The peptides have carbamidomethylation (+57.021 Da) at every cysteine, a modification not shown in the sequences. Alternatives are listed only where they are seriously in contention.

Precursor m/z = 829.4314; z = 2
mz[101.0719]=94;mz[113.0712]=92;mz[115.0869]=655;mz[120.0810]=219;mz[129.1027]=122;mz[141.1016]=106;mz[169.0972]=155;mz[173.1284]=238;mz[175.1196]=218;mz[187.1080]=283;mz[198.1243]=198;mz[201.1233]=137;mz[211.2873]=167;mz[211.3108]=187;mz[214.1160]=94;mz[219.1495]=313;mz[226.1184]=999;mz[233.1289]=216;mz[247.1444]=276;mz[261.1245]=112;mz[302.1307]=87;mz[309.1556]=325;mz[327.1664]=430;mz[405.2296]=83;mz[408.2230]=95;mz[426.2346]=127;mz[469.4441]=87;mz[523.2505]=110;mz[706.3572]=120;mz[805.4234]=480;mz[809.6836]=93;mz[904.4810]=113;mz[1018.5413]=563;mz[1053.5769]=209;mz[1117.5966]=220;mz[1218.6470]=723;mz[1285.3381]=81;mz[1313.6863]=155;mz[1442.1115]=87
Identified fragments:
175.1196,y(1)
405.2296,y(3)
706.3572,y(6)
805.4234,y(7)
904.4810,y(8)
1018.5413,y(9)
1117.5966,y(10)
1218.6470,y(11)
1053.5769,b(10)
523.2505,b(5)-H2O
187.1080,a(2)
309.1556,internal-PQT-H2O
327.1664,internal-PQT
426.2346,internal-VPQT
101.0719,Q immonium
Proposed sequence: DVPQTVNVVTAEVMR, 0.99
Modified residues: none
Elemental formula: C70H120N20O24S
Share of listed intensity explained: 45%
Backbone bonds with an ion: 9 of 14
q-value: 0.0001
Stretches of unproven order: D1-Q4, A11-E12, V13-M14

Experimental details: The sample was sourced from Cupriavidus necator H16. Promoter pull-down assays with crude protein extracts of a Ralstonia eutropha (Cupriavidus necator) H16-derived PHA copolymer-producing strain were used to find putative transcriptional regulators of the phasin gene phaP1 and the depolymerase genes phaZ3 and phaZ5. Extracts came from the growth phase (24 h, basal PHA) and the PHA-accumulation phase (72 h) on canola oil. Enzyme: trypsin. The data come from Q Exactive HF. Fragment m/z values are singly charged equivalents where a charge could be assigned, and as recorded otherwise.